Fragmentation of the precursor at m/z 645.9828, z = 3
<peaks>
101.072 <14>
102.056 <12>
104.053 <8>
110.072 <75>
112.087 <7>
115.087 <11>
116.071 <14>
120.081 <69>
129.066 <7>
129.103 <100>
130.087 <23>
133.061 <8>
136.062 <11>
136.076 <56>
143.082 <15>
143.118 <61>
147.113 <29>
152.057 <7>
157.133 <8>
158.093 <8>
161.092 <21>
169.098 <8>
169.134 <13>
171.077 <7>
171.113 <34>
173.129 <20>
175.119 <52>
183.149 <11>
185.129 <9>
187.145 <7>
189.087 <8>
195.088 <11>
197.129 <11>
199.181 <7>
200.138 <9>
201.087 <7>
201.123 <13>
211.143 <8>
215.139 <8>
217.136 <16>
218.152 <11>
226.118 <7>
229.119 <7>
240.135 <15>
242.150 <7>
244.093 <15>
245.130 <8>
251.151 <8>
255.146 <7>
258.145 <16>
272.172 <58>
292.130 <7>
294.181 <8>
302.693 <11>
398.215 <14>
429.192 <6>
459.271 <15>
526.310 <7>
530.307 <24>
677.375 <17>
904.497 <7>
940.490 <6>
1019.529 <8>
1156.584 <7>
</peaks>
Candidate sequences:
1. GLSLHGAYVEDGLKGS[Phospho]PR - fairly confident, 90%
Mods: phosphorylation on S16
Formula: C81H131N24O29P
Monoisotopic mass: 1934.9251 Da
Precursor mass error: +0.7 ppm
Explained intensity: 39%
Bond coverage: 4 of 17
Protein's organism: Neurospora crassa
Residues the ladder does not order: G1-L2, L4-S16
Fragment assignments: 102.056 (Imm-E) | 110.072 (Imm-H) | 112.087 (Imm-R-NH3) | 136.076 (Imm-Y) | 143.118 (a2) | 158.093 (y1-NH3) | 171.113 (b2) | 175.119 (y1) | 240.135 (b3-H2O) | 255.146 (y2-NH3) | 258.145 (b3) | 272.172 (y2) | 292.130 (internal-GAY) | 398.215 (y4-H3PO4) | 526.310 (y5-H3PO4) | 940.490 (y9-H3PO4)

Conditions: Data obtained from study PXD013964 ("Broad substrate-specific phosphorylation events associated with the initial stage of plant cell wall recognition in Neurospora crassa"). The sample analysed here came from Neurospora crassa. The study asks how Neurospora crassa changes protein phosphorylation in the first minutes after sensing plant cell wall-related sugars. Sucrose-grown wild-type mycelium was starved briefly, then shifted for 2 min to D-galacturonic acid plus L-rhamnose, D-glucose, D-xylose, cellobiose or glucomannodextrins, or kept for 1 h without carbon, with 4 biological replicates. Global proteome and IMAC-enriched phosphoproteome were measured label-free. The peptides come from proteins digested with trypsin. These spectra were measured on Q Exactive.